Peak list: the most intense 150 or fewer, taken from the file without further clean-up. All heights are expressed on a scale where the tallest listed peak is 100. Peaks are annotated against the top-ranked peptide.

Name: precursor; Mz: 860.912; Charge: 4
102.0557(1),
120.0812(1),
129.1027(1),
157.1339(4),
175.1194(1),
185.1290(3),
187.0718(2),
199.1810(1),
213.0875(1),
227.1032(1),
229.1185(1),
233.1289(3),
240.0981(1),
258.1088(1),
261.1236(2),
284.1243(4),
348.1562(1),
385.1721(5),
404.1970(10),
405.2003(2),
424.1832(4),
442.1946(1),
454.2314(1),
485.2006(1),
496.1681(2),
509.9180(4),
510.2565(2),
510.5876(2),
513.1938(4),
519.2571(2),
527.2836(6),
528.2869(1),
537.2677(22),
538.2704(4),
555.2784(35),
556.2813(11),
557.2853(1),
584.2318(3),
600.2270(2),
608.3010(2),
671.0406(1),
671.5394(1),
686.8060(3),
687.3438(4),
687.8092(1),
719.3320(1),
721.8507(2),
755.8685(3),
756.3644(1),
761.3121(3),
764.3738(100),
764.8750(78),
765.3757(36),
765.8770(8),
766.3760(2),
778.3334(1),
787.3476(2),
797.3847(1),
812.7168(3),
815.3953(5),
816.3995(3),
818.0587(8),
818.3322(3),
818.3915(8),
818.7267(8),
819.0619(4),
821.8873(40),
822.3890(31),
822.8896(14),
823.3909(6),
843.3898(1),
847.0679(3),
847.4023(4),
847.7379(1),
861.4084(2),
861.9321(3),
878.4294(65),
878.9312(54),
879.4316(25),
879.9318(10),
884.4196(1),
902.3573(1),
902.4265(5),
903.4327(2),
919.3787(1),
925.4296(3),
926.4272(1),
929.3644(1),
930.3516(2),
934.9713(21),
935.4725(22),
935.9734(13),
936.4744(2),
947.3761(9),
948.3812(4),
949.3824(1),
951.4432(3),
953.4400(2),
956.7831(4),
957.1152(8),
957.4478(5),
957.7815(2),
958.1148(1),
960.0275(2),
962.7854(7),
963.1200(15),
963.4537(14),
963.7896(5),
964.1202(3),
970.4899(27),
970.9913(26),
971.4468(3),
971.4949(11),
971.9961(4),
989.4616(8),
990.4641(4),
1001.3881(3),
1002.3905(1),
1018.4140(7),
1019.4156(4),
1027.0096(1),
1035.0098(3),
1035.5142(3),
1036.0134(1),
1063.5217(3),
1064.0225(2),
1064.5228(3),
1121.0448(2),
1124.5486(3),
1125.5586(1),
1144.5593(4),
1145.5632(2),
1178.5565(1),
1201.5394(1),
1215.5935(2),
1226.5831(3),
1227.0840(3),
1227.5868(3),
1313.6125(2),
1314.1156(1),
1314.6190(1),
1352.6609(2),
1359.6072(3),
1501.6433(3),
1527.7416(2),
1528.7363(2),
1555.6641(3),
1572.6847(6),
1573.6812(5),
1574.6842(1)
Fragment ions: Imm-E = 102.0557; Imm-F = 120.0812; y1-18 = 129.1027; internal-AI-28 = 157.1339; internal-AI = 185.1290; internal-EG = 187.0718; internal-PD = 213.0875; internal-PE = 227.1032; internal-LD = 229.1185; internal-PY-28 = 233.1289; internal-GEA-18 = 240.0981; internal-GEA = 258.1088; internal-PY = 261.1236; internal-GPE = 284.1243; internal-PYS = 348.1562; b4 = 385.1721; y3 = 404.1970; y3 isotope = 405.2003; b5-18 = 424.1832; b5 = 442.1946; y13^3+ = 509.9180; y13^3+ isotope = 510.2565; y13^3+ 2nd isotope = 510.5876; internal-PDNGE = 513.1938; a6 = 527.2836; a6 isotope = 528.2869; b6-18 = 537.2677; b6-18 isotope = 538.2704; b6 = 555.2784; b6 isotope = 556.2813; b6 2nd isotope = 557.2853; internal-PDNGEA = 584.2318; y10^2+ = 608.3010; y13^2+ = 764.3738; y13^2+ isotope = 764.8750; y13^2+ 2nd isotope = 765.3757; y13^2+ 3rd isotope = 765.8770; b8-18 = 797.3847; b8 = 815.3953; b8 isotope = 816.3995; y22^3+ = 818.0587; y22^3+ isotope = 818.3915; y22^3+ 2nd isotope = 818.7267; y22^3+ 3rd isotope = 819.0619; y14^2+ = 821.8873; y14^2+ isotope = 822.3890; y14^2+ 2nd isotope = 822.8896; y14^2+ 3rd isotope = 823.3909; y23^3+ = 847.0679; y23^3+ isotope = 847.4023; y23^3+ 2nd isotope = 847.7379; y15^2+ = 878.4294; y15^2+ isotope = 878.9312; y15^2+ 2nd isotope = 879.4316; y15^2+ 3rd isotope = 879.9318; b9-18 = 884.4196; b9 = 902.4265; b9 isotope = 903.4327; y16^2+ = 934.9713; y16^2+ isotope = 935.4725; y16^2+ 2nd isotope = 935.9734; y16^2+ 3rd isotope = 936.4744; y26^3+ = 962.7854; y26^3+ isotope = 963.1200; y26^3+ 2nd isotope = 963.4537; y26^3+ 3rd isotope = 963.7896; y17^2+ = 970.4899; y17^2+ isotope = 970.9913; b10-18 = 971.4468; y17^2+ 2nd isotope = 971.4949; y17^2+ 3rd isotope = 971.9961; b10 = 989.4616; b10 isotope = 990.4641; y18^2+ = 1035.0098; y18^2+ isotope = 1035.5142; y18^2+ 2nd isotope = 1036.0134; y19^2+ = 1063.5217; y19^2+ isotope = 1064.0225; y19^2+ 2nd isotope = 1064.5228; y9 = 1144.5593; y9 isotope = 1145.5632; b12 = 1201.5394; y10 = 1215.5935; y22^2+ = 1226.5831; y22^2+ isotope = 1227.0840; y22^2+ 2nd isotope = 1227.5868; y24^2+ = 1313.6125; y24^2+ isotope = 1314.1156; y24^2+ 2nd isotope = 1314.6190; b15 = 1501.6433; y13 = 1527.7416; y28^2+ = 1528.7363; b16-17 = 1555.6641; b16 = 1572.6847; b16 isotope = 1573.6812; b16 2nd isotope = 1574.6842
Assignment: TGPEGLPYSSPDNGEAILDPSQAPRPFNEPC(cam)K [secure, 99%]
Modified residues: carbamidomethylation on C31
Explained intensity: 87%
Species: Homo sapiens
Neutral mass: 3439.619 Da
Stretches of unproven order: T1-E4, P7-Y8, P11-D12, P20-Q22, P24-E29, P30-K32

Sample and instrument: The sample originates from Homo sapiens. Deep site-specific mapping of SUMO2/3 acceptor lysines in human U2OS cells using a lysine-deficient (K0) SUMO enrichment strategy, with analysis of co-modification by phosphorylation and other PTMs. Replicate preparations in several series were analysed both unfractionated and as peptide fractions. U2OS cells expressing lysine-deficient tagged SUMO; SUMO conjugates purified, digested, SUMO-modified peptides enriched and analysed unfractionated and in fractions by nanoLC-MS/MS on a Q Exactive HF. Sample conditions: strain: U2OS; material: cells; method: Q Exactive HF; fraction: F2. Digestion of the proteins employed trypsin. The peptide ions were fragmented by HCD.